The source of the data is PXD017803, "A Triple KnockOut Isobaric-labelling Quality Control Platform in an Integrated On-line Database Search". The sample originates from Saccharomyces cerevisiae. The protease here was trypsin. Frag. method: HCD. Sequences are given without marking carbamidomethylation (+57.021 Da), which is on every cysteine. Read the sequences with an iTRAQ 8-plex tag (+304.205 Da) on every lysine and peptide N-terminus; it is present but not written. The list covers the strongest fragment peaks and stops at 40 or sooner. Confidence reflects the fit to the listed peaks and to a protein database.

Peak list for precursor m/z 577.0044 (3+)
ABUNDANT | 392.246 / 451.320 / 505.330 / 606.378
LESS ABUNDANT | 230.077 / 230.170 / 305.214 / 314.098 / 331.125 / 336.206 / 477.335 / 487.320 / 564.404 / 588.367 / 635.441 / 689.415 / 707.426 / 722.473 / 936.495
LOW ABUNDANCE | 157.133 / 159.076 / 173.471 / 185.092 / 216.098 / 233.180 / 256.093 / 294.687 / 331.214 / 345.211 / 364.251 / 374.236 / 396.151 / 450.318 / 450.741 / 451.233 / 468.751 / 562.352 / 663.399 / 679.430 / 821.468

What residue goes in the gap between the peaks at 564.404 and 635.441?
The gap comes to 71.037. The residue that fits is alanine (A), residue mass 71.037.

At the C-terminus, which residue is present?
Lysine (K).

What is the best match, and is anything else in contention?
#1 SITTNDASAIK [0.99]

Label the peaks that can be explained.
451.320 y1, 564.404 y2, 635.441 y3, 722.473 y4, 392.246 b1, 505.330 b2, 606.378 b3, 707.426 b4, 821.468 b5, 936.495 b6, 487.320 b2-18, 588.367 b3-18, 689.415 b4-18, 364.251 a1, 477.335 a2, 679.430 a4, 159.076 internal AS, 216.098 internal TN, 230.077 internal ND, 331.125 internal TND, 305.214 cleaved tag

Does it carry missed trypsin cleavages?
No, none.

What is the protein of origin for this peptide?
13 kDa ribonucleoprotein-associated protein (SNU13, P39990), residues 101 to 111.

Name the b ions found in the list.
b1, b2, b3, b4, b5 and b6.

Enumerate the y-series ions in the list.
y1, y2, y3 and y4.